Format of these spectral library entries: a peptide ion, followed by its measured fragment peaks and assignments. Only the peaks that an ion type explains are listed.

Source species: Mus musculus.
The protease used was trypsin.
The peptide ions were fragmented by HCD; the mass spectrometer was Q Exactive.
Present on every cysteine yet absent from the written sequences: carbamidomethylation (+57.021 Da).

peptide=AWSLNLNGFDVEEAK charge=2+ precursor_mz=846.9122
120.082 | 0.068 [imm F]
129.103 | 0.084 [y1-H2O]
159.091 | 0.244 [imm W]
201.124 | 0.166 [y2-NH3]
218.151 | 0.252 [y2]
230.130 | 0.251 [a2]
258.124 | 0.569 [b2]
327.145 | 0.564 [b3-H2O]
345.155 | 0.156 [b3]
458.233 | 0.130 [b4]
476.235 | 0.268 [y4]
575.303 | 0.269 [y5]
690.335 | 0.156 [y6]
894.416 | 0.609 [y8]
1008.460 | 1.000 [y9]
1121.553 | 0.719 [y10]
1235.589 | 0.599 [y11]
1348.671 | 0.198 [y12]
1435.696 | 0.276 [y13]
Confidence in the match: 0.90

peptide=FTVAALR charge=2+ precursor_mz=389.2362
72.082 | 0.362 [imm V]
74.061 | 0.039 [imm T]
86.097 | 1.000 [imm L/I]
112.087 | 0.015 [imm R-NH3]
120.081 | 0.825 [imm F]
143.118 | 0.070 [int. VA-CO]
157.134 | 0.017 [int. AL-CO]
171.113 | 0.017 [int. VA]
173.129 | 0.115 [int. TV-CO]
175.119 | 0.151 [y1]
183.113 | 0.015 [int. TV-H2O]
185.130 | 0.016 [int. AL]
201.124 | 0.062 [int. TV]
221.128 | 0.243 [a2]
231.113 | 0.105 [b2-H2O]
242.150 | 0.015 [int. VAA]
249.124 | 0.101 [b2]
271.175 | 0.038 [y2-NH3]
288.204 | 0.019 [y2]
359.239 | 0.075 [y3]
430.277 | 0.249 [y4]
529.347 | 0.309 [y5]
630.399 | 0.095 [y6]
Confidence in the match: 0.99

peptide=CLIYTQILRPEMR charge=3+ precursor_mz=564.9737
133.043 | 0.139 [a1]
136.076 | 0.260 [imm Y]
158.092 | 0.035 [y1-NH3]
175.119 | 0.259 [y1]
246.127 | 0.974 [a2]
249.158 | 0.051 [int. IY-CO]
274.123 | 0.268 [b2]
277.156 | 0.032 [int. IY]
306.159 | 0.310 [y2]
532.254 | 0.078 [y4]
572.319 | 0.259 [y9++]
653.851 | 0.771 [y10++]
710.394 | 1.000 [y11++]
766.936 | 0.147 [y12++]
Confidence in the match: 0.99

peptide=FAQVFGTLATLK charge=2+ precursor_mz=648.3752
101.072 | 0.807 [imm Q]
120.081 | 1.000 [imm F]
129.102 | 0.113 [y1-H2O]
147.113 | 0.116 [y1]
191.118 | 0.393 [a2]
219.112 | 0.116 [b2]
347.172 | 0.432 [b3]
361.247 | 0.096 [y3]
703.431 | 0.425 [y7]
850.506 | 0.618 [y8]
949.569 | 0.308 [y9]
Confidence in the match: 0.99

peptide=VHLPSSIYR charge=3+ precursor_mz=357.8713
86.097 | 1.000 [imm L/I]
110.072 | 0.143 [imm H]
112.087 | 0.018 [imm R-NH3]
136.076 | 0.188 [imm Y]
158.093 | 0.090 [y1-NH3]
173.129 | 0.086 [int. SI-CO]
175.119 | 0.336 [y1]
201.124 | 0.093 [int. SI]
209.139 | 0.019 [a2]
223.156 | 0.031 [int. HL-CO]
237.135 | 0.339 [b2]
251.151 | 0.088 [int. HL]
321.157 | 0.121 [y2-NH3]
332.208 | 0.020 [b3-H2O]
338.183 | 0.666 [y2]
350.219 | 0.416 [b3]
451.268 | 0.242 [y3]
516.298 | 0.030 [b5-H2O]
538.297 | 0.160 [y4]
603.332 | 0.021 [b6-H2O]
625.331 | 0.022 [y5]
Confidence in the match: 0.99

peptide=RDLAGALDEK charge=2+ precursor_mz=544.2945
84.045 | 0.158 [imm E-H2O]
84.082 | 0.299 [imm K-NH3]
86.097 | 1.000 [imm L/I]
102.056 | 0.136 [imm E]
129.103 | 0.370 [y1-H2O]
130.087 | 0.122 [y1-NH3]
147.113 | 0.245 [y1]
258.145 | 0.229 [y2-H2O]
272.137 | 0.032 [b2]
276.156 | 0.163 [y2]
357.178 | 0.043 [int. DLAG]
466.240 | 0.027 [y9++]
513.280 | 0.032 [b5]
535.778 | 0.032 [precursor-NH3++]
584.315 | 0.130 [b6]
669.406 | 0.045 [a7]
697.405 | 0.095 [b7]
812.425 | 0.333 [b8]
941.459 | 0.114 [b9]
Confidence in the match: 0.99